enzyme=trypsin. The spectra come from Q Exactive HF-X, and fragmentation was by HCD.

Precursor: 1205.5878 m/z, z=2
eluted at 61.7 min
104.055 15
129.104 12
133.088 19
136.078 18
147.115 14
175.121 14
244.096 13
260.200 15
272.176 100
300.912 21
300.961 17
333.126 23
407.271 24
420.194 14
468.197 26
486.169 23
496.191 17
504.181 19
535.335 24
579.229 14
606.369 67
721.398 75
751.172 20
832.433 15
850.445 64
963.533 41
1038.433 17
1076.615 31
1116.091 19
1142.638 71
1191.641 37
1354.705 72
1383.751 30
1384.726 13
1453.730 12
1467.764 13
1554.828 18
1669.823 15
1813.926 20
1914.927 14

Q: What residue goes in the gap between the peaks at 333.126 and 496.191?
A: The observed gap, 163.065, agrees with the residue mass of tyrosine (Y), 163.063.

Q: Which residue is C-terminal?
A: That is lysine (K).

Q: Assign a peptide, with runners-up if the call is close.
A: SGMGYTGSDSIYDLIEN(deam)AQFIK [90%]

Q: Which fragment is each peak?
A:
ion	m/z
imm(M)	104.06
y1-H2O	129.10
imm(Y)	136.08
y1	147.12
y2	260.20
b4	333.13
y3	407.27
a5	468.20
b5	496.19
y4	535.34
b6-H2O	579.23
y5	606.37
y6	721.40
y7-H2O	832.43
y7	850.45
y8	963.53
b11-H2O	1038.43
y9	1076.62
y10	1191.64
y11	1354.71
y13	1554.83
y16	1813.93

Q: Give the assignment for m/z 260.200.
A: For m/z 260.200, the assignment is y2: the last 2 residues (IK), charge 1+.

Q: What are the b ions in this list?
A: b4 and b5.

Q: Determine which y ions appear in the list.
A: y1, y2, y3, y4, y5, y6, y7, y8, y9, y10, y11, y13 and y16.